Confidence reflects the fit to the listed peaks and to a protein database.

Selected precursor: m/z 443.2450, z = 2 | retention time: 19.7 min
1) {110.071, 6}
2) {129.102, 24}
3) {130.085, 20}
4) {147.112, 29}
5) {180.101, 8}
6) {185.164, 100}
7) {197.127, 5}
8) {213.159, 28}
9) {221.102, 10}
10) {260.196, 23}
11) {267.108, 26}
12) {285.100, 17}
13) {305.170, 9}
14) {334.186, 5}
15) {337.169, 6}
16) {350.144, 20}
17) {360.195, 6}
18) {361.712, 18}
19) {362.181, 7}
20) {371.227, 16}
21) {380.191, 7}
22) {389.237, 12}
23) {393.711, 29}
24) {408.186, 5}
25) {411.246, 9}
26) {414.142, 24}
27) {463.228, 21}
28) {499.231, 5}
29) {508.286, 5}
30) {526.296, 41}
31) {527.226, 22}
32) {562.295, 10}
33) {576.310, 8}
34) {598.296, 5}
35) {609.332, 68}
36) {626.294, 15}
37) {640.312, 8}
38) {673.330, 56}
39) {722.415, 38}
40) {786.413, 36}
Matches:
1. VLM[Oxidation]HELK, probability 0.99
Error: -4.0 ppm
Intensity explained: 88%
Bonds covered: 6 of 6
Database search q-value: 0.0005
Protein match: DNA-directed RNA polymerase subunit beta (rpoB, A5FIJ3)
Observed mass: 884.475 Da
Specificity: one end was not made by the enzyme
Residues the ladder does not order: none
Fragment ions:
110.07,immonium H
129.10,y1-H2O
130.09,y1-NH3
147.11,y1
185.16,a2
213.16,b2
260.20,y2
267.11,internal HE
285.10,internal M[Oxidation]H
305.17,y5-CH4SO^2+
337.17,y5^2+
360.20,b3
361.71,y6-CH4SO^2+
362.18,internal HEL-H2O
371.23,y3-H2O
380.19,internal HEL
389.24,y3
393.71,y6^2+
411.25,prec-CH4SO^2+
414.14,internal M[Oxidation]HE
508.29,y4-H2O
526.30,y4
527.23,internal LM[Oxidation]HE
562.30,b5-CH4SO
598.30,a5
609.33,y5-CH4SO
626.29,b5
673.33,y5
722.42,y6-CH4SO
786.41,y6

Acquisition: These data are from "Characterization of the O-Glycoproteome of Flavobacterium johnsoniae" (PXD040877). Biological source: Flavobacterium johnsoniae UW101. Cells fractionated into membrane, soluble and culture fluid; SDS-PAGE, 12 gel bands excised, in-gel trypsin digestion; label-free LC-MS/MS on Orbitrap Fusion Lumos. Sample details: strain: UW101; material: soluble fraction; extract: SDS-PAGE gel bands, trypsin digest. The digestion used trypsin. Recorded on Orbitrap Fusion Lumos.